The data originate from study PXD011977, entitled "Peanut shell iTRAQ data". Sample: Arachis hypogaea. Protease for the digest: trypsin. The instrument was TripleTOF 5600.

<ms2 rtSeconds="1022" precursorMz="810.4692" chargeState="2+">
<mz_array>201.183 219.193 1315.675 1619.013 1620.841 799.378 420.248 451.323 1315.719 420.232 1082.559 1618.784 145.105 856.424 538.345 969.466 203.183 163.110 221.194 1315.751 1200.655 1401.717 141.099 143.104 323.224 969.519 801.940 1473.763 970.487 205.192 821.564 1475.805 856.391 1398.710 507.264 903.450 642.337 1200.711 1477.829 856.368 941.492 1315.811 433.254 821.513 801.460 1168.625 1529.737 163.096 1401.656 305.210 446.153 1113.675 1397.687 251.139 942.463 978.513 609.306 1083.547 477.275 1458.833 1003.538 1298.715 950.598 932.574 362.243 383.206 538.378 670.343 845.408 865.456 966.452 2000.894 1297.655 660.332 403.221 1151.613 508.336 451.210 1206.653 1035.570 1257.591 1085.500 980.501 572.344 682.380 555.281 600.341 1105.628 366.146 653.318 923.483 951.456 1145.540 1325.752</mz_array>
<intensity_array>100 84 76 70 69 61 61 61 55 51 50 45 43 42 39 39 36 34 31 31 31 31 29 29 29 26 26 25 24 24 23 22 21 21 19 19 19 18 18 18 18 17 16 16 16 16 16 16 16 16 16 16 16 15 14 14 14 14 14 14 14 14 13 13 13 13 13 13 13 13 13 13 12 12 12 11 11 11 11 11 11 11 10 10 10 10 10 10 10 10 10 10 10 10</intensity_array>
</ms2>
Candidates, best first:
1) (itraq8)-DSYEGLISK(itraq8) - 99%
Mods: an iTRAQ 8-plex tag on the N-terminus and an iTRAQ 8-plex tag on K9; Chemical formula: C58[13C]14H118N16[15N]2O23; Monoisotopic mass: 1618.9028 Da; Mass error: +13.0 ppm; Explained intensity: 22%; Backbone bonds with an ion: 8 of 8; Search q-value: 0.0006; Observed mass: 1618.924 Da; Residues whose order the peaks leave open: none
Fragment ions: {"whole tag": 305.21, "b1": 420.23, "y1": 451.32, "b2": 507.26, "y2": 538.35, "a3": 642.34, "b3": 670.34, "b4": 799.38, "parent-H2O²⁺": 801.46, "parent-NH3²⁺": 801.94, "b5": 856.39, "y6-H2O": 932.57, "y6": 950.60, "b6-H2O": 951.46, "b6": 969.47, "b7": 1082.56, "y8": 1200.66}